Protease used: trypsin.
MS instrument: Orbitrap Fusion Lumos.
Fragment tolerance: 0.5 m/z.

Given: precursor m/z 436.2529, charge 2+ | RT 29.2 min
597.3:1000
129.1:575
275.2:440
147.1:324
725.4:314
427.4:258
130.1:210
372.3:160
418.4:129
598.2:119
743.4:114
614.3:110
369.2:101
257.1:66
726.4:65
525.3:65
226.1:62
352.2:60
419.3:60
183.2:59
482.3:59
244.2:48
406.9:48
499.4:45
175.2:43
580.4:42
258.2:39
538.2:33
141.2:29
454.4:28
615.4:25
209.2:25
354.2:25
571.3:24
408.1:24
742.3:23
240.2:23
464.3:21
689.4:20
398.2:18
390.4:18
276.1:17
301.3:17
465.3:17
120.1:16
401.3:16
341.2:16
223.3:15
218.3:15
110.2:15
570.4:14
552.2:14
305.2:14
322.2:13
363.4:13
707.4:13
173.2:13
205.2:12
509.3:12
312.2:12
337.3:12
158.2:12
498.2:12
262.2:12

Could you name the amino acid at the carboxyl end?
It is lysine (K).

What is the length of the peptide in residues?
8 residues in total.

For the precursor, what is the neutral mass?
870.491 Da [(m/z − 1.00728) × 2].

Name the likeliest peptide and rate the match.
GAQPKDKK
Est. probability: 0.99

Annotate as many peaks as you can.
129.1 [b2], 147.1 [y1], 240.2 [b3-NH3], 257.1 [b3], 275.2 [y2], 354.2 [b4], 372.3 [y6²⁺ or y3-H2O], 427.4 [precursor-H2O²⁺], 454.4 [a5], 464.3 [b5-H2O], 482.3 [b5], 580.4 [b6-NH3], 597.3 [b6], 598.2 [b6 isotope], 725.4 [b7], 743.4 [y6]

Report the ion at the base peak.
m/z 597.3 is labelled b6, which refers to the first 6 residues (GAQPKD), charge 1+.

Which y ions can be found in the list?
y1, y2 and y6.

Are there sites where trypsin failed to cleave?
missed=2; after K5 and K7.